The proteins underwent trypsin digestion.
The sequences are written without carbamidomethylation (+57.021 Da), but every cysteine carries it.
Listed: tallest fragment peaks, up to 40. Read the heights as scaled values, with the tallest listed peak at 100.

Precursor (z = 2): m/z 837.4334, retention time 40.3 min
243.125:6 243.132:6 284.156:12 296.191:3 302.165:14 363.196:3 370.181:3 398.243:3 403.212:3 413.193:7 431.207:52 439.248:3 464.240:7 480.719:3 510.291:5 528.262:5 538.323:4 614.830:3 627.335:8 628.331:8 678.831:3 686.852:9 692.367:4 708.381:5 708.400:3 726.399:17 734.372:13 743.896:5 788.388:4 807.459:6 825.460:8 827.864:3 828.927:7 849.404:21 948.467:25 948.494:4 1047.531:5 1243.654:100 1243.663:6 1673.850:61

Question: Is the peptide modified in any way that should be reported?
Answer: The answer is no.

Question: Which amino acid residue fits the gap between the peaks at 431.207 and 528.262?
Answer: The step is 97.055; proline (P) has residue mass 97.053 and matches it.

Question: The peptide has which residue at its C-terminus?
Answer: The residue is arginine (R).

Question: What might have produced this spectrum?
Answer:
#1 TSLEPVVVDGNVTTSR	near certain

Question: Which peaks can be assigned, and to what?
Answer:
  243.132 LE internal
  284.156 b3-H2O
  302.165 b3
  363.196 y3
  413.193 b4-H2O
  431.207 b4
  439.248 LEPV internal
  464.240 y4
  510.291 PVVVD internal
  528.262 b5
  627.335 b6
  686.852 y13++
  708.400 b7-H2O
  726.399 b7
  734.372 y7
  807.459 b8-H2O
  825.460 b8
  828.927 parent-NH3++
  849.404 y8
  948.467 y9
  1047.531 y10
  1243.663 y12
  1673.850 parent

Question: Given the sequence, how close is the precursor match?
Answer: m/z calculated: 837.4389. Resulting error: -6.5 ppm.